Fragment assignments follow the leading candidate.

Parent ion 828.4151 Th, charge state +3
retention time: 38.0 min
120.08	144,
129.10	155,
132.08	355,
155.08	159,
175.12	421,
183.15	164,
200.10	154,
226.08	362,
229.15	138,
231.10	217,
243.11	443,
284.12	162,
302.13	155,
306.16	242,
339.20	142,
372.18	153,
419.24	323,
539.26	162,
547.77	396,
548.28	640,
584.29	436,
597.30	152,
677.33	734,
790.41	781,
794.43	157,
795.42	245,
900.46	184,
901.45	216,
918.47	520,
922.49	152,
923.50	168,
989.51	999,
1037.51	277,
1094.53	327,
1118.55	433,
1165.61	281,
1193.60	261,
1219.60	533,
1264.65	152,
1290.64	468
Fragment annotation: 989.51 y8 | 790.41 y6 | 677.33 y5 | 548.28 y4 | 1219.60 y10 | 918.47 y7 | 1290.64 y11 | 243.11 b2 | 584.29 b5 | 1118.55 y9 | 175.12 y1 | 547.77 b10++ | 226.08 b2-NH3 | 1094.53 b10 | 419.24 y3 | 1165.61 a11 | 1037.51 b9 | 1193.60 b11 | 306.16 y2 | 231.10 internal TE | 901.45 y7-NH3 | 900.46 y7-H2O | 923.50 b8 M+1 | 539.26 b10-NH3++ | 284.12 internal ATE-H2O | 794.43 b7 | 302.13 internal ATE | 200.10 internal AQ | 372.18 internal IEE | 922.49 b8 | 597.30 b11++ | 1264.65 b12 | 339.20 internal PLQ
Match: NQQGRPLQDGVATEAQIEEIMR (99%)
Modifications: none
Elemental formula: C102H171N33O37S
Monoisotopic mass: 2482.2234 Da
Backbone bonds with an ion: 17 of 21

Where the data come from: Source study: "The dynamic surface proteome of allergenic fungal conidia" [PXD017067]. The study profiles surface-exposed and secreted proteins of allergenic fungal conidia by trypsin shaving, comparing the Aspergillus fumigatus surface proteome across growth temperatures and germination stages, and extends the comparison to Alternaria alternata, Penicillium rubens and Cladosporium herbarum. Conditions of this sample: organism: Alternaria alternata; material: resting conidia. Proteolysis: trypsin. MS instrument: Q Exactive.